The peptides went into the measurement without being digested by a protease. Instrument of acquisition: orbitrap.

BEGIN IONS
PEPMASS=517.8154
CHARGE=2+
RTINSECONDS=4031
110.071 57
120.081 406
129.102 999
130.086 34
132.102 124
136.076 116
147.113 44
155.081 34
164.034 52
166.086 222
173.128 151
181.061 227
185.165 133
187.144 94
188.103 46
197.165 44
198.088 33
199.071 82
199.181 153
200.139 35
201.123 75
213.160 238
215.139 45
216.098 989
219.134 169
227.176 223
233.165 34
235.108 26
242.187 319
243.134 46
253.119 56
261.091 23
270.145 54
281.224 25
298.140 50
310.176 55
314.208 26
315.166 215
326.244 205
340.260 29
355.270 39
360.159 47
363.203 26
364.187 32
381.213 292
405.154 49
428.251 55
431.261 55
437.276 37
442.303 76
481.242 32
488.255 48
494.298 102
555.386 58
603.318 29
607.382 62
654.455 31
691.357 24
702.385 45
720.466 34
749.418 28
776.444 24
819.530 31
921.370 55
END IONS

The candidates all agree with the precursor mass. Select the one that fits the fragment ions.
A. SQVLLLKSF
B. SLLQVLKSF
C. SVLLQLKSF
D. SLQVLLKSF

Choice A (SQVLLLKSF).

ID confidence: 99%
Matched peaks: 120.081 (Imm-F), 166.086 (y1), 188.103 (a2), 198.088 (b2-H2O), 199.071 (b2-NH3), 216.098 (b2), 235.108 (y2-H2O), 253.119 (y2), 298.140 (b3-NH3), 315.166 (b3), 326.244 (internal VLL), 340.260 (internal LLL), 355.270 (internal LLK), 363.203 (y3-H2O), 364.187 (y3-NH3), 381.213 (y3), 428.251 (b4), 442.303 (internal LLKS), 494.298 (y4), 607.382 (y5), 720.466 (y6), 819.530 (y7)